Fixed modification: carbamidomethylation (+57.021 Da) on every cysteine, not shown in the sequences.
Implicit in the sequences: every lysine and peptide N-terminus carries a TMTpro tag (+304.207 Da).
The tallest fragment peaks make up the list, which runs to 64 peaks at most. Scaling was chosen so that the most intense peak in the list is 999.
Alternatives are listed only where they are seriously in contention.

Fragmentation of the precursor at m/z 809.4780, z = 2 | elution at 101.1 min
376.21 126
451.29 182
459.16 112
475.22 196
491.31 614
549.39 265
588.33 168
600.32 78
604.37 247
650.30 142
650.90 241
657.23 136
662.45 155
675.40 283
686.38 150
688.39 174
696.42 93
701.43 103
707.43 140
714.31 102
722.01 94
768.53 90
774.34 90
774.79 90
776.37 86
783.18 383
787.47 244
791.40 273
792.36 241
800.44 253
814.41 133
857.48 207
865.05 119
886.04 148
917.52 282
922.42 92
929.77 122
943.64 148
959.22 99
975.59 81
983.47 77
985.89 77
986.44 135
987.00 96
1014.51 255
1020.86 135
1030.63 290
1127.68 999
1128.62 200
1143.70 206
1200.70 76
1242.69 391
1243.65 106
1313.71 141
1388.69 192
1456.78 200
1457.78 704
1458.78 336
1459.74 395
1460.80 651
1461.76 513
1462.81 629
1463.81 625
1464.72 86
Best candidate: ADLAELLLGATAR
Estimated confidence: very strong
Modified residues: only the fixed ones | Calculated monoisotopic mass: 1616.9422 Da | Precursor mass error: -0.5 ppm | Cleavages seen: 9 of 12 | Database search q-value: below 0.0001 | Source protein: NTP pyrophosphohydrolase including oxidative damage repair enzyme (KY5_6768c, A0A291QJV1) | Protein positions: 129-141 | Taxon: Streptomyces formicae
Labelled peaks:
376.21 → b1
475.22 → y5
491.31 → b2
588.33 → y6
604.37 → b3
675.40 → b4
701.43 → y7
776.37 → a5
800.44 → parent-H2O++
814.41 → y8
917.52 → b6
943.64 → y9
1014.51 → y10
1030.63 → b7
1127.68 → y11
1128.62 → y11 M+1
1143.70 → b8
1200.70 → b9
1242.69 → y12
1243.65 → y12 M+1

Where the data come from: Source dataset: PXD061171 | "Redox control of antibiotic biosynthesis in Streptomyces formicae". The sample comes from Streptomyces formicae. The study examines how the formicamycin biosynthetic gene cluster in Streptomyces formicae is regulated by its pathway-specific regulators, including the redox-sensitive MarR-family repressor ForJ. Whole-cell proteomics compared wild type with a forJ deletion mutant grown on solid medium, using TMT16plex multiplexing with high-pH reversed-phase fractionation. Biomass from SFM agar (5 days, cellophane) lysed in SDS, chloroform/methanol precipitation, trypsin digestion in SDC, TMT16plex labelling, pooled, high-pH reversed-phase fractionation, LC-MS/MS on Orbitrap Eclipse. Recorded for this sample: material: whole-cell biomass; medium: SFM agar; time: 5 days growth. The proteins underwent trypsin digestion. Peptides were fragmented with CID and the spectra were recorded on Orbitrap Eclipse. The fragment scans are low resolution (about ±0.5 m/z).